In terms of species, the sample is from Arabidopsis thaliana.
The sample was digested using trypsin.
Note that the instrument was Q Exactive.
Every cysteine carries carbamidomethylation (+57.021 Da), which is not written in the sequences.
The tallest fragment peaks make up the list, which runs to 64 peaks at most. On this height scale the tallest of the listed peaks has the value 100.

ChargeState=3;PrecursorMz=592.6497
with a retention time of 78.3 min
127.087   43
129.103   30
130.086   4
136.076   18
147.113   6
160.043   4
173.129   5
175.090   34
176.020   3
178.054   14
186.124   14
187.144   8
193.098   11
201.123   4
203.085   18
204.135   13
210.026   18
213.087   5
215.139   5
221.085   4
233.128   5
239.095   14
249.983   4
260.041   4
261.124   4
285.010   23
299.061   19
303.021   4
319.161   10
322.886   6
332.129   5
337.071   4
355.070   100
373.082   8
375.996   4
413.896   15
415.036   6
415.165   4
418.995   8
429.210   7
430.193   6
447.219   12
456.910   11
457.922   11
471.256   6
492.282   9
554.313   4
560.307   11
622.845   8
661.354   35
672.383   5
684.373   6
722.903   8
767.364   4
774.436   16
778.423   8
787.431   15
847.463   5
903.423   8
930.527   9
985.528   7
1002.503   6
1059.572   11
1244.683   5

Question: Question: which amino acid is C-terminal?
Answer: Lysine, symbol K.

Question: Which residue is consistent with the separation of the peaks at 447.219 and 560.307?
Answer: That is a gap of 113.088, so it matches leucine or isoleucine (L/I) (residue mass 113.084).

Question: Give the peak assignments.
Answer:
ion	m/z
y1 +K	147.113
y2 +G	204.135
y3 +D	319.161
y4 +Q	447.219
y5 +I	560.307
y6 +T	661.354
y7 +I	774.436
y9 +GV	930.527
y10 +E	1059.572
y12 +GK	1244.683
y12²⁺	622.845
y13²⁺ +V	672.383
y14²⁺ +T	722.903
y15²⁺ +E	787.431
b2 +AM	203.085
b3 +E	332.129
b9	903.423
b10 +V	1002.503
y1-H2O	129.103
y1-NH3	130.086
y2-H2O	186.124
y4-H2O	429.210
y4-NH3	430.193
y15-H2O²⁺	778.423
b4-H2O	415.165
a2	175.090

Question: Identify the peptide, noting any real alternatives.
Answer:
#1 AMETVGKEGVITIQDGK	0.90

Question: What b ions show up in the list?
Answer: b2, b3, b9 and b10.

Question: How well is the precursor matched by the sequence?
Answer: Taking 592.6451 as the calculated m/z, the error equals +7.7 ppm.